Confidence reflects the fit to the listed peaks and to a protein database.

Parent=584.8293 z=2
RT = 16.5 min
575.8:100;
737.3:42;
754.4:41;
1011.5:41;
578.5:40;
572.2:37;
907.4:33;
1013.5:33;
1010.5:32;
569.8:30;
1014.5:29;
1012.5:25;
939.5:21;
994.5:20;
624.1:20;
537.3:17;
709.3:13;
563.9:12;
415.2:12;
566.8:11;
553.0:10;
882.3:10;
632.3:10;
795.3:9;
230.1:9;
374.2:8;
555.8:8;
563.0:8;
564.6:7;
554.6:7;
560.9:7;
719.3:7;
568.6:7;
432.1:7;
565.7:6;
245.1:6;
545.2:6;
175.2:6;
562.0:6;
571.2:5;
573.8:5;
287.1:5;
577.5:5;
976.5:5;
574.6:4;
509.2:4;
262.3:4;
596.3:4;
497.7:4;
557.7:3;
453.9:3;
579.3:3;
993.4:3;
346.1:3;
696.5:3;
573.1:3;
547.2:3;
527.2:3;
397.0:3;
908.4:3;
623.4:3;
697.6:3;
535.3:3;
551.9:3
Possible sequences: {"(tmt)-GSYSIK(ac)SR": 0.99}
Theoretical neutral mass: 1167.6451 Da
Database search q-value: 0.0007
Stretches of unproven order: none
Peaks accounted for:
prec-H2O++: 575.8
b5+: 737.3
b6+: 907.4
b7+: 994.5
b4+: 624.1
b3+: 537.3
a5+: 709.3
y3-NH3+: 415.2
y7+: 882.3
y5+: 632.3
y6+: 795.3
b2+: 374.2
b5-H2O+: 719.3
y3+: 432.1
y4+: 545.2
b1+: 287.1
b7-H2O+: 976.5
a3+: 509.2
a2+: 346.1
y4-H2O+: 527.2
b6+ 13C: 908.4

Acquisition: Species: Homo sapiens. Sample conditions: material: cells; health: high grade serous ovarian cancer; extract: acetyl-lysine peptide enrichment (acetylome); multiplexed conditions: cell line pairs (platinum-sensitive and resistant), carboplatin 8 h, 24 h or vehicle, plus bridge channel. Proteolysis: trypsin. Instrument used: Orbitrap Fusion. Fragmentation used: CID. Fragments were measured at unit resolution, so match them within 0.5 m/z.